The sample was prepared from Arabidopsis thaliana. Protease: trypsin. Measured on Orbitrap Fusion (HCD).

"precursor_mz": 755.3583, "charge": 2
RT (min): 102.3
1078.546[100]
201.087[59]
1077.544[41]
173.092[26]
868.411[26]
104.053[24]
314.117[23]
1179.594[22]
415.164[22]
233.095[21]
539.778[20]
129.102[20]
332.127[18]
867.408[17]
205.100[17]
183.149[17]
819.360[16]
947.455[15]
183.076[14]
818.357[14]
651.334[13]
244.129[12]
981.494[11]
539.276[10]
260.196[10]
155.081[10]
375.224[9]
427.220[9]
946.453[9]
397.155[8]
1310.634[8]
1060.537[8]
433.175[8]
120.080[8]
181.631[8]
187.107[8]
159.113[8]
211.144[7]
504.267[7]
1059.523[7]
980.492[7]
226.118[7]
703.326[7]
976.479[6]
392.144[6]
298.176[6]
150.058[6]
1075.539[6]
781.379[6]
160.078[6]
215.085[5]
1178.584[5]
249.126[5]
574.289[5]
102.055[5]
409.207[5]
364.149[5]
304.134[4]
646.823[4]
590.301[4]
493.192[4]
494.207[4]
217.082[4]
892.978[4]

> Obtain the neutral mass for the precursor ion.
By the relation M = (m/z − 1.00728) × 2, M is 1508.702 Da.

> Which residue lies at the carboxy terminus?
Leucine or isoleucine (L/I).

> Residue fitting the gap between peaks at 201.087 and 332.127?
The separation is 131.040, consistent with methionine (M) at residue mass 131.040.

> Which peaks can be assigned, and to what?
y2 = 260.196; y3 = 375.224; y4 = 504.267; y5 = 651.334; y7 = 867.408; y8 = 980.492; y9 = 1077.544; y9²⁺ = 539.276; y10 = 1178.584; b2 = 201.087; b3 = 332.127; b4 = 433.175; b2-H2O = 183.076; b3-H2O = 314.117; b4-H2O = 415.164; a1 = 102.055; a2 = 173.092; a3 = 304.134; internal-PL-CO = 183.149; internal-MT-CO = 205.100; internal-PL = 211.144; internal-MT-H2O = 215.085; internal-SE = 217.082; internal-MT = 233.095; internal-DK = 244.129; internal-PLS = 298.176; internal-SEF = 364.149; internal-FED = 392.144; internal-PLSE = 427.220; internal-SEFE = 493.192; internal-PLSEF = 574.289; internal-PLSEFE = 703.326; immonium M = 104.053; immonium F = 120.080

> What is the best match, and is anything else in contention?
EAMTPLSEFEDKL (confidence 0.99)

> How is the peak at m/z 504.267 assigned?
m/z 504.267 = y4; the last 4 residues (EDKL), charge 1+.

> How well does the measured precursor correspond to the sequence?
With a calculated m/z of 755.3607, the error comes to -3.2 ppm.